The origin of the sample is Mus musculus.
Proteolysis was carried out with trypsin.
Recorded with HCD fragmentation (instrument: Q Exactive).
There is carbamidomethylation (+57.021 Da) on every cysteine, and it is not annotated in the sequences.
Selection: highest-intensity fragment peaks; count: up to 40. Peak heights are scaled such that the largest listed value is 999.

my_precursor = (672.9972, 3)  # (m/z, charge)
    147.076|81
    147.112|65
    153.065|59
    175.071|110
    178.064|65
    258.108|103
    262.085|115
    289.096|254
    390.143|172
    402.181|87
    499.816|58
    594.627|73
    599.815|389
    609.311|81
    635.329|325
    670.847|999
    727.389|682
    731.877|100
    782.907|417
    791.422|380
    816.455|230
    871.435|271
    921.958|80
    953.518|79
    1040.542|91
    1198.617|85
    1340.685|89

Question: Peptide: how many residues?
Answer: Residues: 18.

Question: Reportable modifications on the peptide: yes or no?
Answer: Yes, it carries a diglycine remnant of ubiquitin on K15.

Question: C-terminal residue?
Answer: Lysine, symbol K.

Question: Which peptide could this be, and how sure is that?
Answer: SSTCQLAASASHAEK[+114.0429]NLK, 0.90; else SSTCQLAASASHAEKNLK[+114.0429], 0.05

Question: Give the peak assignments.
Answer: y1 (147.112) | y6 (816.455) | y7 (953.518) | y8 (1040.542) | y10 (1198.617) | y10^2+ (599.815) | y11^2+ (635.329) | y12 (1340.685) | y12^2+ (670.847) | y13^2+ (727.389) | y14^2+ (791.422) | y15^2+ (871.435) | y16^2+ (921.958) | b2 (175.071) | y14-NH3^2+ (782.907) | b3-H2O (258.108) | a2 (147.076) | internal TC (262.085) | internal CQ (289.096) | internal TCQ (390.143) | internal CQL (402.181)

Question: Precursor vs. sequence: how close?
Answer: The calculated m/z is 672.9971, so the error is +0.2 ppm.

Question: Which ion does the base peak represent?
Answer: m/z 670.847: y12^2+, the last 12 residues (AASASHAEKNLK), charge 2+.